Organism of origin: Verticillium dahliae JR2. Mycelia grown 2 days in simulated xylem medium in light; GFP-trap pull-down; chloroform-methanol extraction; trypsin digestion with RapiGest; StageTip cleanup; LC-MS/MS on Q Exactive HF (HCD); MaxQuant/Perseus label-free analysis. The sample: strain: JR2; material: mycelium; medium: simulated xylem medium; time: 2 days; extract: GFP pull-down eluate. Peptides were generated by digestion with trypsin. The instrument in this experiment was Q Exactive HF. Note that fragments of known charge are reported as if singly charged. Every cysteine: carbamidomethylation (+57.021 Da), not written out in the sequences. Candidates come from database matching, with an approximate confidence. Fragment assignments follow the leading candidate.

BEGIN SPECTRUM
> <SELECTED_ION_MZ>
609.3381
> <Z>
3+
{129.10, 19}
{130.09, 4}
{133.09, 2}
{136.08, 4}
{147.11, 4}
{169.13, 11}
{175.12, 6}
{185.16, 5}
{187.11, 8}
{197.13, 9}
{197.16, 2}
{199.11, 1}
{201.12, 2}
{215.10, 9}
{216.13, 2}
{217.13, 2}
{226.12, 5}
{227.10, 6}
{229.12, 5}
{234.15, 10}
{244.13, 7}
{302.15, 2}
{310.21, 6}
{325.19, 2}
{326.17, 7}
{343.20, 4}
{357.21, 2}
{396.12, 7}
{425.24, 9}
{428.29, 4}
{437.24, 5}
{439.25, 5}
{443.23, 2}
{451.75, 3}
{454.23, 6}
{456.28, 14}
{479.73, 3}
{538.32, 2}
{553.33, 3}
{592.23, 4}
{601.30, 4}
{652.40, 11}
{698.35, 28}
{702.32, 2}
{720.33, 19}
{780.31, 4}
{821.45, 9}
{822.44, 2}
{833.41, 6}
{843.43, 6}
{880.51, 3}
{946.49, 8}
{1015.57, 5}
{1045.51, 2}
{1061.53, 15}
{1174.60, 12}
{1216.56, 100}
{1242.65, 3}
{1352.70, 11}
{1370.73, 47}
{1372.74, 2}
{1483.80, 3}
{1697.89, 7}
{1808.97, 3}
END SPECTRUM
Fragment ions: 147.11: y1 | 234.15: y2 | 199.11: y3++ | 454.23: y4 | 601.30: y5 | 698.35: y6 | 1061.53: y9 | 1174.60: y10 | 1370.73: y12 | 1483.80: y13 | 1697.89: y15 | 244.13: b2 | 343.20: b3 | 456.28: b4 | 553.33: b5 | 652.40: b6 | 451.75: b8++ | 1015.57: b9 | 129.10: y1-H2O | 130.09: y1-NH3 | 1352.70: y12-H2O | 226.12: b2-H2O | 227.10: b2-NH3 | 325.19: b3-H2O | 326.17: b3-NH3 | 439.25: b4-NH3 | 443.23: b8-NH3++ | 216.13: a2 | 428.29: a4 | 169.13: internal PV-CO | 187.11: internal DV-CO | 197.13: internal PV | 215.10: internal DV | 302.15: internal PFG | 310.21: internal VIP | 425.24: internal DVIP | 136.08: Y immonium
Top candidate: KDVIPVIDLLPFGYSK, carrying a sodium ion in place of a proton (+21.982 Da) at an undetermined site
ID confidence: 0.90
Close rivals: nothing close
Protein match: Large ribosomal subunit protein uL15 (BJF96_g8253, A0A2J8FAG5); Species: Verticillium dahliae